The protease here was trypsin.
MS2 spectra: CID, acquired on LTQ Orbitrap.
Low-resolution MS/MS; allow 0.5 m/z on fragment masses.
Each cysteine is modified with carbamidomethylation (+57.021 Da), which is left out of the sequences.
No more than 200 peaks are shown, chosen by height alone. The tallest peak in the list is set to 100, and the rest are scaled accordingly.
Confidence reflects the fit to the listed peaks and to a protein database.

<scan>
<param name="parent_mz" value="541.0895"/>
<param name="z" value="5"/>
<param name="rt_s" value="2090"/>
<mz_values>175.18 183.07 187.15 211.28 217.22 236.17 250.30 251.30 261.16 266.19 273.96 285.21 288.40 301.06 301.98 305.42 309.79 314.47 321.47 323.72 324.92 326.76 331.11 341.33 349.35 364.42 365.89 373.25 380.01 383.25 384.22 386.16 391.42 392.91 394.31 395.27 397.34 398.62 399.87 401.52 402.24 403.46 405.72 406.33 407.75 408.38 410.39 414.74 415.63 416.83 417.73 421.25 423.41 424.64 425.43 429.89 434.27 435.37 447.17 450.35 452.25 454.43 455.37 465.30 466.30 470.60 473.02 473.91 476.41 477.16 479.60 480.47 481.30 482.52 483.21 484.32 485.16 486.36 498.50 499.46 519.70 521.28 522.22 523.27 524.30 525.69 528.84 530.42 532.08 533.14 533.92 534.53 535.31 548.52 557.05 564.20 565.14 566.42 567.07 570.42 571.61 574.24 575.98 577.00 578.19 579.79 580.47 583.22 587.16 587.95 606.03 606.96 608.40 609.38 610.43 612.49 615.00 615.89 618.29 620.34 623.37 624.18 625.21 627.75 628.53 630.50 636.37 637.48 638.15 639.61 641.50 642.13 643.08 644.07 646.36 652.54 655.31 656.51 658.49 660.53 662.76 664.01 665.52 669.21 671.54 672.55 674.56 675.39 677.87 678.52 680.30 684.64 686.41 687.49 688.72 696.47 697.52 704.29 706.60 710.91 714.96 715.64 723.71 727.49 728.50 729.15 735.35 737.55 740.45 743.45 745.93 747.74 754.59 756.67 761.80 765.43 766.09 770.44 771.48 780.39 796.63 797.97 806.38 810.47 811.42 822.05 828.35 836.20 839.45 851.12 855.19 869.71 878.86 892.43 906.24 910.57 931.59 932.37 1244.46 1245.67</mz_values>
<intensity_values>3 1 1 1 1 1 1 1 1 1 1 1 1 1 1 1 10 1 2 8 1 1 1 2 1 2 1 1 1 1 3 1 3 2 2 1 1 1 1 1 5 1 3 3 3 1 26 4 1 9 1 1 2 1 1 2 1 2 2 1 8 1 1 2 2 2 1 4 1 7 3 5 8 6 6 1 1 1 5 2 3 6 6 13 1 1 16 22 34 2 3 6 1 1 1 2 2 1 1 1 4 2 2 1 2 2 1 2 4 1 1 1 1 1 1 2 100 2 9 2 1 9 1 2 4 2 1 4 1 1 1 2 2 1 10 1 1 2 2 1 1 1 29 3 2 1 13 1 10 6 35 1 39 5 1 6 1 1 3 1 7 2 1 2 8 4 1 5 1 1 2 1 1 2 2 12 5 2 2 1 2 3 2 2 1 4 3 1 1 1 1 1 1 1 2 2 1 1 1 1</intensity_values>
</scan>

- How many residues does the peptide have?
  24 residues in total.

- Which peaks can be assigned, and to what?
  323.72 [b6++], 384.22 [b4-H2O], 402.24 [b4], 416.83 [b7++], 481.30 [b5-H2O], 530.42 [b9++], 532.08 [y5], 533.14 [y5 iso1], 615.00 [y11++], 618.29 [a6 or y17-H2O+++], 624.18 [y17+++], 646.36 [b6], 665.52 [y12++], 677.87 [b12-H2O++], 680.30 [y18-H2O+++], 686.41 [y18+++], 714.96 [y13++], 728.50 [b13-H2O++], 765.43 [y14++], 822.05 [y15++]

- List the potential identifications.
  KDGTPFWNLLTVTPIKDDQGNTIK - 99%

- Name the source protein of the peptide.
  Phototropin-2 (PHOT2, P93025), residues 205 to 228; the same sequence is also encoded elsewhere (other genes: 1).